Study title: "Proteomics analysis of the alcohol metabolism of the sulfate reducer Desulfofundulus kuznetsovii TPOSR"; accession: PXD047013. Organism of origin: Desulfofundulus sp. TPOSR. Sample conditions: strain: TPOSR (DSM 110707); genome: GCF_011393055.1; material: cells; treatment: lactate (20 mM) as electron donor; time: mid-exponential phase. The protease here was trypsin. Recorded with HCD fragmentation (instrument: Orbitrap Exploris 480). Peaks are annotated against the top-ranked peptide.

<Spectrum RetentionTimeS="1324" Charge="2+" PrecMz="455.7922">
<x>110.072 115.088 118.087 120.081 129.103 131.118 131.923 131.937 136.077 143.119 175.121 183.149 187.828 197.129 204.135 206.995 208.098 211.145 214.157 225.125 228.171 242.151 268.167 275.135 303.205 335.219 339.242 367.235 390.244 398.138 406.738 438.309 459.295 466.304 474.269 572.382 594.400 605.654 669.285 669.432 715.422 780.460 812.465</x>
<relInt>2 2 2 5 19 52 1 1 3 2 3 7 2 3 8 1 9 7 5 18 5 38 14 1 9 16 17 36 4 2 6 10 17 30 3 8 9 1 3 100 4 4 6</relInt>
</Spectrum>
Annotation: y2 at 204.135; y3 at 303.205; y5 at 459.295; y6 at 572.382; y7 at 669.432; y7++ at 335.219; b2 at 242.151; y8-NH3 at 780.460; b2-NH3 at 225.125; a2 at 214.157; int PL-CO at 183.149; int PL at 211.145; int VK at 228.171; int PLG at 268.167; int PLGV at 367.235; int PLGVV at 466.304; int PLGVVK at 594.400
Rank 1: LQPLGVVKG, probability 0.99
Chemical formula: C42H75N11O11
Theoretical neutral mass: 909.5648 Da
Matched intensity: 67%
Protein: 3'-phosphate/5'-hydroxy nucleic acid ligase (GFC01_01620, A0A6N7IN00)
Residues: 376-384
Precursor neutral mass: 909.570 Da